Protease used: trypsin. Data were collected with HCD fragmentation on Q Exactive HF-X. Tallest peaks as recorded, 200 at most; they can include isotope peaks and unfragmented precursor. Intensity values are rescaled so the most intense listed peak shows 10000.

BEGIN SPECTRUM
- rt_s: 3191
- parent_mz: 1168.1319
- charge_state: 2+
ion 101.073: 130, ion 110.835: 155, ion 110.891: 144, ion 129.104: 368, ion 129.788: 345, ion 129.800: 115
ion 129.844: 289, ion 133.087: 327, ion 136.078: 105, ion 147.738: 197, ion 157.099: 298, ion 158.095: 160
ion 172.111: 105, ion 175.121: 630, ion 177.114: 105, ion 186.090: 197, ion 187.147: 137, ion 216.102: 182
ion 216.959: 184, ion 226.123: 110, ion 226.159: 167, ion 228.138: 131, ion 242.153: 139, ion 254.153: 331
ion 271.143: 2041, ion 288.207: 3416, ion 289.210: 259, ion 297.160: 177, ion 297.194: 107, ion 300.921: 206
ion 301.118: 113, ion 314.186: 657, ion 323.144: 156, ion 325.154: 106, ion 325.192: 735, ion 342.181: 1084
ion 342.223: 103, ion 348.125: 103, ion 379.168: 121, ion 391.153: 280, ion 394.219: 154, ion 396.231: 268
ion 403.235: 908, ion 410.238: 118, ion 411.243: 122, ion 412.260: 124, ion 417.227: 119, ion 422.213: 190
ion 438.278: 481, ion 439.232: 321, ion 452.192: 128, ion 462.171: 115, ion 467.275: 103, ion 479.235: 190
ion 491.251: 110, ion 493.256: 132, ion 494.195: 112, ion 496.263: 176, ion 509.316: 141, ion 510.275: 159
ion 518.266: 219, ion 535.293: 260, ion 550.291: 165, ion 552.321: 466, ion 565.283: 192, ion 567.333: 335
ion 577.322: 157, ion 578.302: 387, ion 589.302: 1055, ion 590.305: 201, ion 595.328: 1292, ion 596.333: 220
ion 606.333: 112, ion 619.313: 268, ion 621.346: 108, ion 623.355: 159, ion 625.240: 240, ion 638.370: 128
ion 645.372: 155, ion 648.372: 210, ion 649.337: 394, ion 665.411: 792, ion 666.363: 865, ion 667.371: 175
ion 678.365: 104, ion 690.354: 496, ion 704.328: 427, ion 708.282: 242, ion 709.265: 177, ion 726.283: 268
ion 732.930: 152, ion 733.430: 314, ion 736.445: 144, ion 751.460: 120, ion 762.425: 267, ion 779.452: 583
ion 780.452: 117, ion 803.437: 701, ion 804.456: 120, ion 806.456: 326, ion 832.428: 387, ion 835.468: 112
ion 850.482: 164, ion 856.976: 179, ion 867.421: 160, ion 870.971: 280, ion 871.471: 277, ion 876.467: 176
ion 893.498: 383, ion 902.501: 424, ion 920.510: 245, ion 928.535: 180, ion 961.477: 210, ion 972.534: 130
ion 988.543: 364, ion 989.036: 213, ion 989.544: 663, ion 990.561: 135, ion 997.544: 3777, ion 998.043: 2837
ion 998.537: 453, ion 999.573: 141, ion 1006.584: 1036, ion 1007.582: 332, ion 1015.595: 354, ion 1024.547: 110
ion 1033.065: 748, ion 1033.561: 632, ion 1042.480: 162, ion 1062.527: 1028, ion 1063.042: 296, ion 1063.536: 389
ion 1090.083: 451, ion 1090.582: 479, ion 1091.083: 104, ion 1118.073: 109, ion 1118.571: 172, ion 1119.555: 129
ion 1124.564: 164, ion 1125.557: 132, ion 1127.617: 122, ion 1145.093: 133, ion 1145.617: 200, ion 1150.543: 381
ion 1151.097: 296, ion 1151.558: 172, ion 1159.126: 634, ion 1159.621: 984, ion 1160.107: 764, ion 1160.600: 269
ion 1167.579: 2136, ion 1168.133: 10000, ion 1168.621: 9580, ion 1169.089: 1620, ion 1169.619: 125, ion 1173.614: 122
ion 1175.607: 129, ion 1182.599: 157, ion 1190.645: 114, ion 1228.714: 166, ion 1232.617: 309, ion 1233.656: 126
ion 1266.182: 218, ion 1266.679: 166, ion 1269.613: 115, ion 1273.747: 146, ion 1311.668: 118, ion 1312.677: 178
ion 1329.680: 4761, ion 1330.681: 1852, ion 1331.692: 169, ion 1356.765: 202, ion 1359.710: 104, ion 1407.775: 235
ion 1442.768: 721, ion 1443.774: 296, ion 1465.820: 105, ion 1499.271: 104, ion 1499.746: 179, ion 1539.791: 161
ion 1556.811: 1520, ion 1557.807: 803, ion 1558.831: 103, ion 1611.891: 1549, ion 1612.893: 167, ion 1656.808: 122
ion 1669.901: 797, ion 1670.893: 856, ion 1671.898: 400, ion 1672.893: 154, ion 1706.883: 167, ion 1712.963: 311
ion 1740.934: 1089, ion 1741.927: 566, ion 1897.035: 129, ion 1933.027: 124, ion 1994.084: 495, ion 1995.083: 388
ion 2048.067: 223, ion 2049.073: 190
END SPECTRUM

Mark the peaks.
129.104 a2, 157.099 b2, 158.095 y1-17, 175.121 y1, 186.090 int. NA, 226.123 int. APG, 228.138 int. IN, 254.153 int. PGV, 271.143 b3, 288.207 y2, 289.210 y2 13C, 314.186 a4, 325.154 b4-17, 325.192 int. NLP, 342.181 b4, 403.235 y3, 411.243 a5, 412.260 int. AINL, 422.213 b5-17, 438.278 int. INLP, 439.232 b5, 479.235 b6-17, 496.263 b6, 518.266 y4, 552.321 int. PGVAIN, 567.333 a7, 577.322 b7-18, 578.302 b7-17, 589.302 y5, 590.305 y5 13C, 595.328 b7, 596.333 b7 13C, 638.370 a8, 649.337 b8-17, 666.363 b8, 667.371 b8 13C, 704.328 y6, 751.460 a9, 762.425 b9-17, 779.452 b9, 780.452 b9 13C, 832.428 y7, 870.971 y16^2+, 871.471 y16^2+ 13C, 876.467 b10-17, 893.498 b10, 920.510 y17^2+, 961.477 y8, 988.543 y19-18^2+, 989.544 b11-17, 997.544 y19^2+, 998.043 y19^2+ 13C, 998.537 y19^2+ 13C2, 1006.584 b11, 1007.582 b11 13C, 1033.065 y20^2+, 1033.561 y20^2+ 13C, 1062.527 y9, 1063.536 y9 13C, 1090.083 y21^2+, 1090.582 y21^2+ 13C, 1091.083 y21^2+ 13C2, 1159.126 precursor-18^2+, 1159.621 precursor-17^2+, 1168.133 precursor^2+, 1175.607 y10, 1232.617 y11, 1273.747 b14, 1311.668 y12-18, 1312.677 y12-18 13C, 1329.680 y12, 1330.681 y12 13C, 1331.692 y12 13C2, 1442.768 y13, 1443.774 y13 13C, 1539.791 y14-17, 1556.811 y14, 1557.807 y14 13C, 1669.901 y15, 1670.893 y15 13C, 1671.898 y15 13C2, 1672.893 y15 13C3, 1740.934 y16, 1741.927 y16 13C, 1897.035 y18, 1933.027 b20, 1994.084 y19, 1995.083 y19 13C, 2048.067 b21, 2049.073 b21 13C

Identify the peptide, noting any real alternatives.
GVNAPGVAINLPGITEKDADDIR, 0.99
Apparently also in the isolation window: MDTNYTPSAQNVLVLAQEQSK (2+, m/z 1169.09): 348.125 b3, 462.171 b4, 491.251 y4, 619.313 y5, 625.240 b5, 690.354 y6, 726.283 b6, 803.437 y7, 902.501 y8, 1015.595 y9, 1356.765 y12, 1611.891 y15